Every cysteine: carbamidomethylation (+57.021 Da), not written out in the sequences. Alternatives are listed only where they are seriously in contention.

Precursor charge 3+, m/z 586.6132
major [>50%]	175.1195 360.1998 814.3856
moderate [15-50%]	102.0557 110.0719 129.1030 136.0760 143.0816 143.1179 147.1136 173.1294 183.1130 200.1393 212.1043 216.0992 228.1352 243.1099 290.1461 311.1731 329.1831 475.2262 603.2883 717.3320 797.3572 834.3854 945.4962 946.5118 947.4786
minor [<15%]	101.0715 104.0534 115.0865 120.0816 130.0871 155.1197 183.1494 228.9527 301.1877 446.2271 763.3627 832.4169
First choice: LSAGLMGANEPNQDGQR
Reliability: highly likely
PTMs: none; Mass error: +0.9 ppm; Matched intensity: 59%; Backbone bonds with an ion: 7 of 16; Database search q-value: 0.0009; Source protein: 3-hydroxyacyl-CoA dehydrogenase type-2 (scu, O18404); Location: 125-141; Species: Drosophila melanogaster; Neutral mass: 1756.818 Da
Peak annotations: 101.0715 immonium Q; 102.0557 immonium E; 104.0534 immonium M; 173.1294 a2; 175.1195 y1; 183.1130 b2-H2O; 212.1043 internal-PN; 216.0992 internal-SAG; 243.1099 internal-NQ; 301.1877 a4; 311.1731 b4-H2O; 329.1831 b4; 360.1998 y3; 475.2262 y4; 603.2883 y5; 717.3320 y6; 797.3572 y7-NH3; 814.3856 y7

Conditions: Source species: Drosophila melanogaster. The sample: extract: affinity pull-down. Cleavage enzyme: trypsin. Recorded with HCD fragmentation (instrument: Q Exactive).